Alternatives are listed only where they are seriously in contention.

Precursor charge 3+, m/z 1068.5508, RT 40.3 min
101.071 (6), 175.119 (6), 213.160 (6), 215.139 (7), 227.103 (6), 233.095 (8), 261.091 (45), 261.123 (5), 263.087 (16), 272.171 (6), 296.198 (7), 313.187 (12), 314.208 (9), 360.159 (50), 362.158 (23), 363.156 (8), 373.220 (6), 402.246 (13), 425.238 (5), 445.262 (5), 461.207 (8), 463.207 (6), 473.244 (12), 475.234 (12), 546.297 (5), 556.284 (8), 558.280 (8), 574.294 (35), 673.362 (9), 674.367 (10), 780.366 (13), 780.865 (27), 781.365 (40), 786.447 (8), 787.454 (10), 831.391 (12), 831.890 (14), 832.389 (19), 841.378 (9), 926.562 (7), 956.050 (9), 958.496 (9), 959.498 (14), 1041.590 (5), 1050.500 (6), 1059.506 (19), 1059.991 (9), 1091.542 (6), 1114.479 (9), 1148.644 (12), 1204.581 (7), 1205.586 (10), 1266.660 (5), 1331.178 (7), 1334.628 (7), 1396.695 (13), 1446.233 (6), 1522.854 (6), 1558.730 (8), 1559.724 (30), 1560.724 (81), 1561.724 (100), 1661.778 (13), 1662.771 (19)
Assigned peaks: 175.12 y1 +R | 926.56 y8 | 1041.59 y9 +N(+0.98) | 1266.66 y22++ | 1331.18 y23++ +E | 1396.70 y24++ +M | 1446.23 y25++ +V | 313.19 b3 +IAQ | 101.07 immonium Q
First choice: IAQVMEDNLEYLATLETIDN(+0.98)GKPIREAR (0.80); or another sequence or form (0.20)
Observed mass: 3202.631 Da

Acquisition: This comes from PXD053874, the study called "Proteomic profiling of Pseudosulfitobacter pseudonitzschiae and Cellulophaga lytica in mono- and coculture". Species listed for the study: Cellulophaga lytica and Pseudosulfitobacter pseudonitzschiae. The sample: material: cells from agar colonies; medium: RMAR agar (1.2% agar). Digestion protease: trypsin. Precursors were fragmented using HCD; instrument: Orbitrap Exploris 480.